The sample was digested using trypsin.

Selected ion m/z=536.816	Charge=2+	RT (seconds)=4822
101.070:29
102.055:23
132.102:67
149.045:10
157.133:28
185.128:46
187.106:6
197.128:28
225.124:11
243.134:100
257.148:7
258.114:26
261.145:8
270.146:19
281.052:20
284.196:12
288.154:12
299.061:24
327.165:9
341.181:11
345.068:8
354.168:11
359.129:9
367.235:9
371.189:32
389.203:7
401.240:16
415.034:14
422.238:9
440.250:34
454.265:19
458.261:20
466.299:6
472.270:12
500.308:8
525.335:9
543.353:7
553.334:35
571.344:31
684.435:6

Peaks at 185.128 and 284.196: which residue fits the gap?
A gap of 99.068 fits valine (V), residue mass 99.068.

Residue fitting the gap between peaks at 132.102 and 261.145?
The gap equals 129.043 and corresponds to glutamate (E), which has a residue mass of 129.043.

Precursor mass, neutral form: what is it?
1071.617 Da; that is (m/z − 1.00728) times 2.

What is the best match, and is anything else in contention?
IAVSSILQEL [99%]

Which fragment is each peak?
Imm-Q = 101.070 | Imm-E = 102.055 | y1 = 132.102 | a2 = 157.133 | b2 = 185.128 | int(VS) = 187.106 | y2-H2O = 243.134 | y2 = 261.145 | int(SSI-H2O) = 270.146 | b3 = 284.196 | int(SSI) = 288.154 | y3-H2O = 371.189 | y3 = 389.203 | int(SSIL) = 401.240 | b5-H2O = 440.250 | b5 = 458.261 | a6 = 543.353 | b6-H2O = 553.334 | b6 = 571.344 | b7 = 684.435